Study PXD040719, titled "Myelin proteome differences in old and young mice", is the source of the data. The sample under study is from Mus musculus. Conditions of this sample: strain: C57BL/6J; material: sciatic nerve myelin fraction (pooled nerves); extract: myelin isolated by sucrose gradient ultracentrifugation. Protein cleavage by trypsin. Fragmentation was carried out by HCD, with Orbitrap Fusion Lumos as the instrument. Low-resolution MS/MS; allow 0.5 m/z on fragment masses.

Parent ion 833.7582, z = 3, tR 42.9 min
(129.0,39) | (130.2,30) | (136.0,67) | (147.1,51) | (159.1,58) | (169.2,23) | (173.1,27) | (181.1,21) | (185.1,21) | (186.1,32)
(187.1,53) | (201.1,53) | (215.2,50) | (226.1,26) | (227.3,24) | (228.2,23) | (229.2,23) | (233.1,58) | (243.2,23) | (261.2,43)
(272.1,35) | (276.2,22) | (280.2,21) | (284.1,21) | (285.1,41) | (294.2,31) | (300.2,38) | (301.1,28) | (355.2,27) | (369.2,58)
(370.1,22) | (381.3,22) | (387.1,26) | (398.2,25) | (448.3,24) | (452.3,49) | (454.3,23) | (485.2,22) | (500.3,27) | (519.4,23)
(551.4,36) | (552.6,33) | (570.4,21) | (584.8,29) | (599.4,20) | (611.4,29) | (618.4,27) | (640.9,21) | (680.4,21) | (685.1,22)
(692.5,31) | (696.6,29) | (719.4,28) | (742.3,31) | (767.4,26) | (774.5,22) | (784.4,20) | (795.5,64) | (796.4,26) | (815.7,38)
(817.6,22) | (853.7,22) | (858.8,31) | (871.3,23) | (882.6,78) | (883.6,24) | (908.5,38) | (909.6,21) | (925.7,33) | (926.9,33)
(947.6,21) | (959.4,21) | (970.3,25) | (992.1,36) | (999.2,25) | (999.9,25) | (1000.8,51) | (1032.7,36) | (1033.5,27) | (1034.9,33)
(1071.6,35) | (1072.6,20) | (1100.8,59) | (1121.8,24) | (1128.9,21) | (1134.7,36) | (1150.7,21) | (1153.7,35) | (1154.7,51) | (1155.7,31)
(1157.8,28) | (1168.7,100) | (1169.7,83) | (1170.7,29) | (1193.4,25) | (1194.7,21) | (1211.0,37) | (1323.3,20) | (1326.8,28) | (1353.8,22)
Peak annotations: 1168.7 -> y10 | 1169.7 -> y10+i | 136.0 -> imm Y | 795.5 -> y7 | 1100.8 -> y19^2 | 369.2 -> b4-H2O | 159.1 -> a2 | 187.1 -> b2 | 147.1 -> y1 | 1000.8 -> y17^2 | 452.3 -> y4 | 908.5 -> y8 | 300.2 -> b3 | 551.4 -> y5 | 1071.6 -> y9 | 926.9 -> y16^2 | 294.2 -> y2 | 858.8 -> y15^2 | 584.8 -> y10^2 | 500.3 -> b5 | 387.1 -> b4 | 398.2 -> y7^2 | 169.2 -> b2-H2O | 276.2 -> y2-H2O or y5^2 | 1353.8 -> y12 | 680.4 -> y6 | 947.6 -> b8 | 909.6 -> y8+i | 1072.6 -> y9+i | 784.4 -> b7
Interpretation: DAISIFHYAKGQPYIDEVGTFK (99%)
Chemical formula: C117H171N27O34; Theoretical neutral mass: 2498.2482 Da; Share of listed intensity explained: 37%; Backbone bonds with an ion: 17 of 21; Protein: Myelin protein P0 (Mpz, A0A5F8MPM4); Protein positions: 75-96; Organism: Mus musculus